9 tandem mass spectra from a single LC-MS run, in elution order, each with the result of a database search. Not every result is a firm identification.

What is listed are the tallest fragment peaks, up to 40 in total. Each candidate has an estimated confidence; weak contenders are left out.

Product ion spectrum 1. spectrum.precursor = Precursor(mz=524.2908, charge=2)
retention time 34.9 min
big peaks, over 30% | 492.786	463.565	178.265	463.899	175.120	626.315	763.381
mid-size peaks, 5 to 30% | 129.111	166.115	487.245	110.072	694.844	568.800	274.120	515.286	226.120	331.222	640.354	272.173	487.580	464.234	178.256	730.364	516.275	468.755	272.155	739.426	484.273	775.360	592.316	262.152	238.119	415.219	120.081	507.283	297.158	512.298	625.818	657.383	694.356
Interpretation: GSFVQTRPR
How sure: likely
Fragment annotation:
m/z 120.081: immonium F
m/z 175.120: y1
m/z 272.173: y2
m/z 274.120: b3-H2O
m/z 512.298: y4-NH3
m/z 515.286: p-H2O++
m/z 640.354: y5-NH3
m/z 657.383: y5
m/z 739.426: y6-NH3

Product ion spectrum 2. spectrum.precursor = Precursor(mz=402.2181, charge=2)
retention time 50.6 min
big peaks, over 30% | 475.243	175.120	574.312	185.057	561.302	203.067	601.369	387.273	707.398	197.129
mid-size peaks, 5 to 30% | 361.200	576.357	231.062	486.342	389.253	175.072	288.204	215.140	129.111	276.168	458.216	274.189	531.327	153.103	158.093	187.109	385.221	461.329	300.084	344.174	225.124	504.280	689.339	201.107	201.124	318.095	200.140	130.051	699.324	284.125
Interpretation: DSDVLVR
How sure: probable
Formula: C33H58N10O13 | Intensity explained: 36% | Protein match: Probable zinc-binding oxidoreductase protein (RHE_CH00460, Q2KD05) | Order not fixed by the main ion series: D1-S2
Fragment annotation:
m/z 158.093: y1-NH3
m/z 175.072: a2
m/z 175.120: y1
m/z 185.057: b2-H2O
m/z 203.067: b2
m/z 274.189: y2
m/z 300.084: b3-H2O
m/z 318.095: b3
m/z 387.273: y3
m/z 486.342: y4
m/z 601.369: y5

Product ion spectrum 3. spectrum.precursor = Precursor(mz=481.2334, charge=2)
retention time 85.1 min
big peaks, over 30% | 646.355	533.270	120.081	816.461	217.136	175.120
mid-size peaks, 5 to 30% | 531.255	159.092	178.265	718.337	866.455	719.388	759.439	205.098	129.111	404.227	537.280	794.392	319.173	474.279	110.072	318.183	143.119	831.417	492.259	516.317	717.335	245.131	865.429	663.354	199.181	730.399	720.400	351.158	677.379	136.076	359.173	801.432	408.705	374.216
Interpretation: MIWPDSGR
How sure: possible
Fragment annotation:
m/z 159.092: immonium W
m/z 175.120: y1
m/z 217.136: a2
m/z 245.131: b2
m/z 319.173: y3
m/z 359.173: y6++
m/z 531.255: y5
m/z 717.335: y6

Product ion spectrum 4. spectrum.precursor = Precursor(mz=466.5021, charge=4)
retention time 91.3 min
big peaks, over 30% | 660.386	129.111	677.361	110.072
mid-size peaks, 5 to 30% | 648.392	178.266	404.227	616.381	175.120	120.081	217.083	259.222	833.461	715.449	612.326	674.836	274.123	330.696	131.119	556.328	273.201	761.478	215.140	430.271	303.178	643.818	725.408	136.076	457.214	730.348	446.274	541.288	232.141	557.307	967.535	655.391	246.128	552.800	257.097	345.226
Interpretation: unknown

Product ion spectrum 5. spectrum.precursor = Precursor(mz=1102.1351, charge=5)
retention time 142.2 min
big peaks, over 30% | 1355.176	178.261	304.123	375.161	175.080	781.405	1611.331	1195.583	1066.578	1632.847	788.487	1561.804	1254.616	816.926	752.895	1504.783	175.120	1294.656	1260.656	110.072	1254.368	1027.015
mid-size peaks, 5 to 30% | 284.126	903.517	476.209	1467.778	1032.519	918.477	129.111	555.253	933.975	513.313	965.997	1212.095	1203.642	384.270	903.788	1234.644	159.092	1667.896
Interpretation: no peptide assigned

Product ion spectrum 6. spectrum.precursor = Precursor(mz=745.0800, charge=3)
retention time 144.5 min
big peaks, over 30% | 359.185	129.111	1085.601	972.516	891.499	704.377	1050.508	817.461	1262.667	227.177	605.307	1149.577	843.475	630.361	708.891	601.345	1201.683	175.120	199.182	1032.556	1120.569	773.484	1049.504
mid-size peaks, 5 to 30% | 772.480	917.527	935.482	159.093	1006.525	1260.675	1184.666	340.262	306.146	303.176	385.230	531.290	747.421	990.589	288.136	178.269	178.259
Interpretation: unidentified

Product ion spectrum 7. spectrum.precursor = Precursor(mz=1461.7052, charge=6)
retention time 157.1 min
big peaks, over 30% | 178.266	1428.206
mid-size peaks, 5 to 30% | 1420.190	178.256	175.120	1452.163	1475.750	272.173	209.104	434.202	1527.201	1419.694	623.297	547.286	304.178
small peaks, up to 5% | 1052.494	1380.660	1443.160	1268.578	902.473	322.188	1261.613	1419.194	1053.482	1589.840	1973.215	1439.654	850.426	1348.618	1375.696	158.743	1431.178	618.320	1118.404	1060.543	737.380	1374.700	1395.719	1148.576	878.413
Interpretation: no peptide assigned

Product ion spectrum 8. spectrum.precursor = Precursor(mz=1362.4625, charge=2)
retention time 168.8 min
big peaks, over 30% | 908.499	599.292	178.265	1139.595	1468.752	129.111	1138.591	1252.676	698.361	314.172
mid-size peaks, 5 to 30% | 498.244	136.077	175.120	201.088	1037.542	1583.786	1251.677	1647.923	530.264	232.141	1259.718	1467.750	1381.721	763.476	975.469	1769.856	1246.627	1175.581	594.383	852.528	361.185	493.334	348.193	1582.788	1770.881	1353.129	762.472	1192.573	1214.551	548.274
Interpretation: unknown

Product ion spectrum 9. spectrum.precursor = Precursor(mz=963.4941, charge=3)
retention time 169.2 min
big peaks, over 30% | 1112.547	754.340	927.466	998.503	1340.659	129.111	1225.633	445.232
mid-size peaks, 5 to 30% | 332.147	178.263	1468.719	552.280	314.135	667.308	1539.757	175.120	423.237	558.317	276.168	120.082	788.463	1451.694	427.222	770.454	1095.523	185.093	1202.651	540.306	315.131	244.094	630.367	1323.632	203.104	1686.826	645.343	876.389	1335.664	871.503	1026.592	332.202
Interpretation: unknown

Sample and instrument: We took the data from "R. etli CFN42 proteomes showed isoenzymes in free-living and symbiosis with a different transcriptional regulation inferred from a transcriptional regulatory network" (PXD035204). Sample from Rhizobium etli CFN 42. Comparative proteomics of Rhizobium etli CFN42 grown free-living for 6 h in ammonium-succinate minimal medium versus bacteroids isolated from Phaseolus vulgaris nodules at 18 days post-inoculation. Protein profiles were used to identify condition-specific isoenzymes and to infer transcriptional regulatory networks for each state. The sample: strain: CFN42; material: bacteroids from root nodules; setting: symbiosis with Phaseolus vulgaris; time: 18 days post-inoculation. Proteins were proteolysed with trypsin. Instrument: LTQ, HCD.